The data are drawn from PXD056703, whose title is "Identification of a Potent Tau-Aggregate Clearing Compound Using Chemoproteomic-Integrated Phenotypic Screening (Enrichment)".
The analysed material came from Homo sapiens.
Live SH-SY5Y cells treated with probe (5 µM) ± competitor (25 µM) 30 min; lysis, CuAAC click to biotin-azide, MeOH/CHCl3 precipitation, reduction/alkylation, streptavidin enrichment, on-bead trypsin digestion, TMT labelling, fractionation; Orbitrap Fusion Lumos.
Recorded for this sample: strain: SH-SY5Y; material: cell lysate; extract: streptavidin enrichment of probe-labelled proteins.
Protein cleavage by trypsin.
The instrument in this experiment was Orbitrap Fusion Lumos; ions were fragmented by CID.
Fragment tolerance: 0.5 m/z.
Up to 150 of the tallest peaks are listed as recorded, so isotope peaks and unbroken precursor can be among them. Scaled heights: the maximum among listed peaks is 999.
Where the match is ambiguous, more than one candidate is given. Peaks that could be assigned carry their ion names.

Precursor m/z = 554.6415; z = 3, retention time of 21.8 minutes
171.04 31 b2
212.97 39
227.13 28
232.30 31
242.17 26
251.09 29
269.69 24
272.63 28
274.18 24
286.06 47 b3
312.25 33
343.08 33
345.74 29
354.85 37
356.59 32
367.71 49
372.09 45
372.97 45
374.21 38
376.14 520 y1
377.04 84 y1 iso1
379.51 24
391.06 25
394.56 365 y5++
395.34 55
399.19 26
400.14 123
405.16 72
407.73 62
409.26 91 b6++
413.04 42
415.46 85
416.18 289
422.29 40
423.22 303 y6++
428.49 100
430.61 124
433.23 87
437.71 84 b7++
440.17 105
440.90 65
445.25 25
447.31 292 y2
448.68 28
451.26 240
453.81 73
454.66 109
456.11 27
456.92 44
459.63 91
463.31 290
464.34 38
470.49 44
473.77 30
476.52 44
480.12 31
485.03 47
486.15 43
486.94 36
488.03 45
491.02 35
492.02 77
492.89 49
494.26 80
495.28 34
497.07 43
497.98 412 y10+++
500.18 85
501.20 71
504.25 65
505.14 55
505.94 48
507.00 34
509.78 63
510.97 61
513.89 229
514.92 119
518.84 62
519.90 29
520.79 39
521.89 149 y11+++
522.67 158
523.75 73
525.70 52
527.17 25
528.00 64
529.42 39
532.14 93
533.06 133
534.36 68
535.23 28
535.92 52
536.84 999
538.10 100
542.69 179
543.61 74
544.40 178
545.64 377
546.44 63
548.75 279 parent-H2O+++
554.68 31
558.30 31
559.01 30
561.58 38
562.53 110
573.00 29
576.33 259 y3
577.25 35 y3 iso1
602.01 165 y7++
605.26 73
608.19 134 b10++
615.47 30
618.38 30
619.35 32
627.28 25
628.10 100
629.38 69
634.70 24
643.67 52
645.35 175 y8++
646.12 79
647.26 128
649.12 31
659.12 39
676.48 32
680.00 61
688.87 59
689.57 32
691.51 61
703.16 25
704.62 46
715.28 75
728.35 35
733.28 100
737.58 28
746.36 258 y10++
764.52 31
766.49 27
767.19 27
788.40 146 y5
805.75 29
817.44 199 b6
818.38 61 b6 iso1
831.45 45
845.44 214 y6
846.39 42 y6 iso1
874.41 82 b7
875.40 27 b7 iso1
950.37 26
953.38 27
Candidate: VADSSK[TMT6plex]GPDEAK[TMT6plex]
Confidence in the match: confident
Formula: C65[13C]8H122N16[15N]2O25
Matched intensity: 33%
Bonds covered: 10 of 11
Protein match: Heterogeneous nuclear ribonucleoprotein Q (SYNCRIP, O60506)
Protein positions: 112-123
Precursor neutral mass: 1660.903 Da
Residues whose order the peaks leave open: P8-D9